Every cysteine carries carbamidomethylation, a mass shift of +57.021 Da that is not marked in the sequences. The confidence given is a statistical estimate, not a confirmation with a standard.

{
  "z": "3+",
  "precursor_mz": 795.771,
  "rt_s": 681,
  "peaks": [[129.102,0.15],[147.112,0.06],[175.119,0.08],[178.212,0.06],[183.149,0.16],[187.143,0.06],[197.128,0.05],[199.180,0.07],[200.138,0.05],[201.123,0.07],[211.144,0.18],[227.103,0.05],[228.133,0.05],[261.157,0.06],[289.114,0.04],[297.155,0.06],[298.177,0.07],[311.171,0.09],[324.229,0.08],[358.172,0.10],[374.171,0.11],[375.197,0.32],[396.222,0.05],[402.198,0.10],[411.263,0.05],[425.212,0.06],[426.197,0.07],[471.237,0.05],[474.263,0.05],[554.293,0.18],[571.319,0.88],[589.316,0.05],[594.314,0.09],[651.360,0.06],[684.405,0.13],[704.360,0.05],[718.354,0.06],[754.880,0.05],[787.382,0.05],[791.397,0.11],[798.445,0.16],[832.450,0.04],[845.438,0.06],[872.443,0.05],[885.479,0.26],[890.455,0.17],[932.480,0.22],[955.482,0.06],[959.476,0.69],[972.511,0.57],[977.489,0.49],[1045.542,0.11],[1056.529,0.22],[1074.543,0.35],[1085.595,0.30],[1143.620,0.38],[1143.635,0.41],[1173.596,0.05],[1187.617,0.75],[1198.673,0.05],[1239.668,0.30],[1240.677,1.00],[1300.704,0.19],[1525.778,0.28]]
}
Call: KLSNSSSSVSPLILSSNLPVNNK, probability 0.99
Modified residues: none | Molecular formula: C102H177N29O36 | Bond coverage: 16 of 22 | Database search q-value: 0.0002 | Order not fixed by the main ion series: K1-S7
Annotation: y1-H2O 129.10 | y1 147.11 | PL-CO internal 183.15 | PV internal 197.13 | NL-CO internal 200.14 | LS internal 201.12 | PL internal 211.14 | NL internal 228.13 | y2 261.16 | SNS internal 289.11 | SPL internal 298.18 | PVN internal 311.17 | PLI internal 324.23 | y3-NH3 358.17 | y3 375.20 | LSNS internal 402.20 | PVNN internal 425.21 | y4 474.26 | y5-NH3 554.29 | y5 571.32 | b12++ 594.31 | y6 684.41 | b7 704.36 | b8 791.40 | y7 798.45 | b9-H2O 872.44 | y8 885.48 | b9 890.46 | y9-NH3 955.48 | b10-H2O 959.48 | y9 972.51 | b10 977.49 | b11-H2O 1056.53 | b11 1074.54 | y10 1085.60 | b12 1187.62 | y11 1198.67 | b13 1300.70

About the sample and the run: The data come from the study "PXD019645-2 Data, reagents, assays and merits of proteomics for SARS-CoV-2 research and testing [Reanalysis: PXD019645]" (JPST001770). Protease used: trypsin. Instrument: Orbitrap Fusion Lumos.